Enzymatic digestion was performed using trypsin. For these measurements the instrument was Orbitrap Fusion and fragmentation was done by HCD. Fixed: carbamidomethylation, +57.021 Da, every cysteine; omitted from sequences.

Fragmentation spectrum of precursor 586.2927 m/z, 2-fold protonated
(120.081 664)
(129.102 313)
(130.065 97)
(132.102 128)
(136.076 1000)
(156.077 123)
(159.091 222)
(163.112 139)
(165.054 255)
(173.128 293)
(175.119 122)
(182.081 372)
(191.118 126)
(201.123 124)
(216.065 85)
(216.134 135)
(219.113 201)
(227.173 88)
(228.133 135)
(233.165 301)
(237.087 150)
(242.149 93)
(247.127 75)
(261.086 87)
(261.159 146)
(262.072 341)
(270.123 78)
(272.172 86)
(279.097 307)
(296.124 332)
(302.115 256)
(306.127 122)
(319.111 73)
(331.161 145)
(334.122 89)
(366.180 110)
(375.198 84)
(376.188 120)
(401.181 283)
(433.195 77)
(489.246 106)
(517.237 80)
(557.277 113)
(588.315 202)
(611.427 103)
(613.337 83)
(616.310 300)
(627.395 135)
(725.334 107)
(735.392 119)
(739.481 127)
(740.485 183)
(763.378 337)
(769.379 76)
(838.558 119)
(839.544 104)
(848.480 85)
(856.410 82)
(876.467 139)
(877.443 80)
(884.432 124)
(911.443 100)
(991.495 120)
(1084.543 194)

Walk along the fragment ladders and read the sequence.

For the precursor at m/z 586.2927 in charge state 2+, the neutral mass is 1170.571 Da.

Stepping through the y ions from the C-terminus, beginning from water plus a proton (19.018):
y1 182.081: +163.063 = Y
y2 296.124: +114.043 = N
y? 1084.543: +788.419 = a gap (residues unknown)
Going from the last y ion to the whole peptide (MH+): 87.04 = S

b ions, from the N-terminus, starting at a proton (1.007):
b2 216.134: +215.127 = a gap (could be K + S, in either order)
b3 331.161: +115.027 = D
b4 517.237: +186.076 = W
b5 616.310: +99.073 = V
b6 763.378: +147.068 = F
b7 876.467: +113.089 = L/I
The whole peptide (MH+ - H2O) lies 277.10 above the last b ion, matching a gap (could be N + Y, in either order)

b 216.134 plus y 1084.543 differs from the neutral mass plus two protons by 128.09 = K

matched_peptide = SKDWVFLNY; calculated_mass = 1170.571 Da. The mass differences alone cannot distinguish L from I.

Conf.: high
Assignments: 182.081 (y1) | 296.124 (y2) | 1084.543 (y8) | 216.134 (b2) | 331.161 (b3) | 517.237 (b4) | 616.310 (b5) | 763.378 (b6) | 876.467 (b7) | 279.097 (y2-NH3) | 489.246 (a4) | 588.315 (a5) | 401.181 (internal-DWV) | 120.081 (imm F) | 136.076 (imm Y) | 159.091 (imm W)